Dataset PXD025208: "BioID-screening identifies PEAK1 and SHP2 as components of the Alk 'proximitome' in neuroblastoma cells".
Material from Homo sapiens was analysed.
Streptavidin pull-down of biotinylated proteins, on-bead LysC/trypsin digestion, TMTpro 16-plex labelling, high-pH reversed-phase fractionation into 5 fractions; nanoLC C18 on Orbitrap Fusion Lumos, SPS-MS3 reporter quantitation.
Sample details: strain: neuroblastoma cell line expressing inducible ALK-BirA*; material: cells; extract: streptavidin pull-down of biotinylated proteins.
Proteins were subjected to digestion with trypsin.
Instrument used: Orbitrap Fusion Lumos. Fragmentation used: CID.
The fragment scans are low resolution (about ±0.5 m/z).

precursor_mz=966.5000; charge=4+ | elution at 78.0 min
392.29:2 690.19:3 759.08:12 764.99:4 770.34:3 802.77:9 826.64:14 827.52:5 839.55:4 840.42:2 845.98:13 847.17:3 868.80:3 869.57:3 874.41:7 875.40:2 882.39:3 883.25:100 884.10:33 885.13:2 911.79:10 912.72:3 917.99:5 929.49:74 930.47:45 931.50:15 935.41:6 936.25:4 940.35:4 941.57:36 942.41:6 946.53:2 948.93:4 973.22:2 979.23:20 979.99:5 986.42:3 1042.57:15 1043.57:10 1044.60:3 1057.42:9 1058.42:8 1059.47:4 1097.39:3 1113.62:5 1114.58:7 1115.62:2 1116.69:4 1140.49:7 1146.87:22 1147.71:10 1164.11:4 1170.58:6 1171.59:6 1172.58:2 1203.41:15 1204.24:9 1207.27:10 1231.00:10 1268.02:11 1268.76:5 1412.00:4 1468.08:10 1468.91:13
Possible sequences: {"(tmtpro)-SPGK(tmtpro)AEAESDALPDDTVIESEALPSDIAAEAR": 0.90}
PTMs: a TMTpro tag on the N-terminus and a TMTpro tag on K4 | Calculated mass: 3861.9617 Da | Precursor error: +2.4 ppm | Cleavages seen: 9 of 31 | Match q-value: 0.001 | Taxon: Homo sapiens | Precursor neutral mass: 3861.971 Da | Stretches of unproven order: P2-A11, P13-V17, S20-E21, P24-R32
Assignments:
- b_12^2+, 883.25
- y_9, 929.49
- y_9 13C, 930.47
- b_17^2+, 1146.87
- b_18^2+, 1203.41
- y_10, 1042.57
- b_11^2+, 826.64
- b_19^2+, 1268.02
- b_23^2+, 1468.08
- y_10 13C, 1043.57
- y_11, 1113.62
- b_1, 392.29